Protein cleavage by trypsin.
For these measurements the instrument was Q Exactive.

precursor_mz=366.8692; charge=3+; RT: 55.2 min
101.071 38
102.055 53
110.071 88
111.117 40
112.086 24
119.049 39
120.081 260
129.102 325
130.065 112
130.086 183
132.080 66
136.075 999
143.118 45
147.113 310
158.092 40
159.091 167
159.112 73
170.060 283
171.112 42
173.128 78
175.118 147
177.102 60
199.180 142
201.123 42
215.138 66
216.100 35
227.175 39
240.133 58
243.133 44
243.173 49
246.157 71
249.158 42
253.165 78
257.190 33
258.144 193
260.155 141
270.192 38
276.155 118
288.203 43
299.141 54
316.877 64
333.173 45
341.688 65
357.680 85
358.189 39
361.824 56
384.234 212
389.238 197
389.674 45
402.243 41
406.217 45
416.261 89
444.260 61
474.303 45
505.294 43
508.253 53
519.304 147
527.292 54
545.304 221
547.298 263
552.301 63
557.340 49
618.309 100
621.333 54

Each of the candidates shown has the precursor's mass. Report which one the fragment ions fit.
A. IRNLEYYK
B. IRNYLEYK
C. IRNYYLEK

IRNYYLEK, choice C. Matches (b and y ions) = 4 for A, 6 for B and 8 for C.

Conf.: 99%
Ions assigned: {"102.055": "imm. E", "112.086": "imm. R-NH3", "129.102": "y1-H2O", "130.086": "y1-NH3", "136.075": "imm. Y", "147.113": "y1", "253.165": "b2-NH3", "258.144": "y2-H2O", "270.192": "b2", "276.155": "y2", "358.189": "y5++", "384.234": "b3", "389.238": "y3", "519.304": "a4", "547.298": "b4", "552.301": "y4"}